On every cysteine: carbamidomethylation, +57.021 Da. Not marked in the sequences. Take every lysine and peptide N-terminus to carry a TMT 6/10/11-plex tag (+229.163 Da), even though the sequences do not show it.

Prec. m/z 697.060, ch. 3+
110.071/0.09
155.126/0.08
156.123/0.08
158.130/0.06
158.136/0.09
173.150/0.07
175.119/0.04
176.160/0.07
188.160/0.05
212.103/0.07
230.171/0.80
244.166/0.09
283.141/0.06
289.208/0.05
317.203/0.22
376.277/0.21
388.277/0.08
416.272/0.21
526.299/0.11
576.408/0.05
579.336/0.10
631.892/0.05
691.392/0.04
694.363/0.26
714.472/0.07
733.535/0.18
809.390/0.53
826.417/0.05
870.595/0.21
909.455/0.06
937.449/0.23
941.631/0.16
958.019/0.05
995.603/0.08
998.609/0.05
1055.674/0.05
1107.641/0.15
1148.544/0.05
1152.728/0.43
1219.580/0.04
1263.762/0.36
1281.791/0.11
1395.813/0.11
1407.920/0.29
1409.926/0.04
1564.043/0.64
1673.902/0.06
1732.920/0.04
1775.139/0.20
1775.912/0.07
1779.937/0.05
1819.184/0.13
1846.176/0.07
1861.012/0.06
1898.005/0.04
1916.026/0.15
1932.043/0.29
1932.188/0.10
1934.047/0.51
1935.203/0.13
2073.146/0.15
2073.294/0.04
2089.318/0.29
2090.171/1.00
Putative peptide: SVYDDQPNAHKK
Confidence: secure, 99%
PTMs: only the fixed ones | Chemical formula: C84[13C]12H152N21[15N]3O27 | Calculated mass: 2088.1572 Da | Explained intensity: 44% | Cleavages seen: 11 of 11 | Source protein: Exocyst complex component 6 (EXOC6, Q8TAG9) | Protein positions: 35-46 | Taxon: Homo sapiens | Measured neutral mass: 2088.158 Da | Stretches of unproven order: none
Ion assignments: 110.071 (imm(H)), 230.171 (tag ion), 283.141 (int. PNA), 289.208 (a1), 317.203 (b1), 376.277 (y1), 388.277 (a2), 416.272 (b2), 579.336 (b3), 691.392 (precursor-NH3+++), 694.363 (b4), 733.535 (y2), 809.390 (b5), 870.595 (y3), 909.455 (a6), 937.449 (b6), 941.631 (y4), 1055.674 (y5), 1148.544 (b8), 1152.728 (y6), 1219.580 (b9), 1263.762 (y7-NH3), 1395.813 (y8), 1673.902 (y10)

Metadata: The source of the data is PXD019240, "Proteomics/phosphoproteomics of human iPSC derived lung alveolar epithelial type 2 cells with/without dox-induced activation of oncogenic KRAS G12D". The material is from Homo sapiens. Sample details: strain: iPSC line with NKX2-1 GFP and SFTPC tdTomato reporters; material: iPSC-derived alveolar epithelial type 2 cells; genotype: doxycycline-inducible KRAS G12D in AAVS1; extract: whole proteome; tmt mix: doxycycline vs vehicle. Digest: trypsin. Source instrument: Q Exactive HF-X. The peak lists were processed by MaxQuant, which moves fragments of known charge to their 1+ m/z.